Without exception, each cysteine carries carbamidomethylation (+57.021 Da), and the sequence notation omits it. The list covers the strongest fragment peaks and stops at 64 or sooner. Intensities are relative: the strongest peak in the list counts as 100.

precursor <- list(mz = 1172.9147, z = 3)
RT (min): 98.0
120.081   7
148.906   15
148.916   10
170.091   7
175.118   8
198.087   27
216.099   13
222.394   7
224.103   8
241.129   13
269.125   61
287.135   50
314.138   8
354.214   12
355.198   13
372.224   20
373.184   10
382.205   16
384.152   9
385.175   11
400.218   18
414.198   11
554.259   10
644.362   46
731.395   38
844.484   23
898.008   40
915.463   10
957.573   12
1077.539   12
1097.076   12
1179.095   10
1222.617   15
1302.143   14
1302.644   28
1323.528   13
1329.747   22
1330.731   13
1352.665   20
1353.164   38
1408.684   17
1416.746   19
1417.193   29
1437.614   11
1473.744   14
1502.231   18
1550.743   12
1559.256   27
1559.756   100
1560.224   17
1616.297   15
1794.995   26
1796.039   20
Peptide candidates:
* GGTAINGLQ[+0.9840]TCSYCTHPPLASPFQILSPSEAIK	uncertain
* GGTAINGLQTCSYCTHPPLASPFQILSPSEAIK with an M+1 precursor	outside chance
* GGTAIN[+0.9840]GLQTCSYCTHPPLASPFQILSPSEAIK	outside chance
Annotated peaks, assuming the first: 644.362 y6 | 731.395 y7 | 844.484 y8 | 957.573 y9 | 1329.747 y12 | 1794.995 y17 | 898.008 y17++ | 1097.076 y20++ | 1302.143 y23++ | 1352.665 y24++ | 1417.193 y25++ | 1473.744 y26++ | 1502.231 y27++ | 1559.256 y28++ | 216.099 b3 | 287.135 b4 | 400.218 b5 | 1408.684 y25-NH3++ | 1550.743 y28-NH3++ | 198.087 b3-H2O | 269.125 b4-H2O | 382.205 b5-H2O | 554.259 b7-NH3 | 372.224 a5 | 314.138 internal-PSE | 385.175 internal-PSEA | 414.198 internal-NGLQ[+0.9840] | 120.081 imm(F) | 1302.644 y23++ M+1 | 1353.164 y24++ M+1

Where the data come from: Taxonomy: Lathyrus oleraceus. Conditions of this sample: material: chloroplast membrane fraction; extract: sucrose gradient membrane fraction, in-gel tryptic digest. Digestion of the proteins employed trypsin. The spectra were recorded on Orbitrap Eclipse.